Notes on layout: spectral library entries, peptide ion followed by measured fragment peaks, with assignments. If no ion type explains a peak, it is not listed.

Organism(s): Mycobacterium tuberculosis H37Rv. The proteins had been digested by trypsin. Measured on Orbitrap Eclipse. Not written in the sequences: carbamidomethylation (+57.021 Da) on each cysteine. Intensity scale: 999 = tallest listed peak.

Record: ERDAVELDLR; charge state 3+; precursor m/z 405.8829
158.093   226 y1-NH3, 175.119   999 y1, 288.204   740 y2, 401.182   279 b3
403.230   149 y3, 444.219   165 a4, 472.215   450 b4, 516.314   137 y4
645.359   163 y5
How sure: confident, 99%

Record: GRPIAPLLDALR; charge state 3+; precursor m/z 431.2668
158.092   57 y1-NH3, 175.119   289 y1, 183.149   217 internal PI-CO, 197.103   98 b2-NH3
201.123   76 internal LD-CO, 211.144   89 internal PI, 214.130   95 b2, 229.118   75 internal LD
271.177   95 y2-NH3, 288.204   67 y2, 296.682   160 b6(2+), 300.156   44 internal LDA
359.240   445 y3, 396.272   127 a4, 424.269   152 b4, 467.309   399 a5
474.268   583 y4, 495.304   999 b5, 587.352   610 y5, 677.446   300 a7
700.437   249 y6, 705.443   328 b7, 797.487   84 y7
How sure: confident, 99%